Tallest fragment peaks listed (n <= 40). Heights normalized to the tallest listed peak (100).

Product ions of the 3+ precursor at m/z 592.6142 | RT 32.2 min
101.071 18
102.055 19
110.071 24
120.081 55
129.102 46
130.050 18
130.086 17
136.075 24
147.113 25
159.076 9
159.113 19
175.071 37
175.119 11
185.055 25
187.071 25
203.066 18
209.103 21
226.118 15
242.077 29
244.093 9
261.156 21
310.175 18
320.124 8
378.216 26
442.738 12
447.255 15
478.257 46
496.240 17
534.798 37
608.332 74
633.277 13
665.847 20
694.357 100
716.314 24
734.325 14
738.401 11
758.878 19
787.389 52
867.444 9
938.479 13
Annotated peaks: 175.119: y1; 378.216: y8^2; 442.738: y9^2; 478.257: y10^2; 534.798: y11^2; 608.332: y12^2; 665.847: y13^2; 694.357: y14^2; 758.878: y15^2; 787.389: y16^2; 203.066: b2; 738.401: y8-NH3; 867.444: y9-NH3; 938.479: y10-NH3; 185.055: b2-H2O; 242.077: b3-H2O; 175.071: a2; 159.076: internal GE-CO; 187.071: internal GE; 244.093: internal GEG; 320.124: internal GDF; 102.055: immonium E; 120.081: immonium F
ID: DSGEGDFLAEGGGVRGPR
Confidence in the match: confident, 99%
Formula: C73H114N24O28
Calculated monoisotopic mass: 1774.8234 Da
Mass error: -1.5 ppm
Intensity explained: 66%
Protein match: Fibrinogen alpha chain (FGA, P02671)
Position in protein: 21-38
Specificity: one end was not made by the enzyme
Stretches of unproven order: D1-S2, G11-P17

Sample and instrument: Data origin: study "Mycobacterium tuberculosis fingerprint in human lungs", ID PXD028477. The study covers Homo sapiens and Mycobacterium tuberculosis H37Rv. Proof-of-concept study testing whether pulmonary tuberculosis can be diagnosed from exhaled breath condensate (EBC) by detecting Mycobacterium tuberculosis lipids, lipoarabinomannan and proteins. Label-free proteomics compared individual EBCs from smear-positive adult TB patients and culture- or smear-positive children with healthy adults, healthy children and adults with bacterial pneumonia, and followed some children during anti-TB treatment. The sample: material: exhaled breath condensate; extract: total protein, trypsin digest. Proteolysis was carried out with trypsin. Instrument used: Q Exactive HF-X.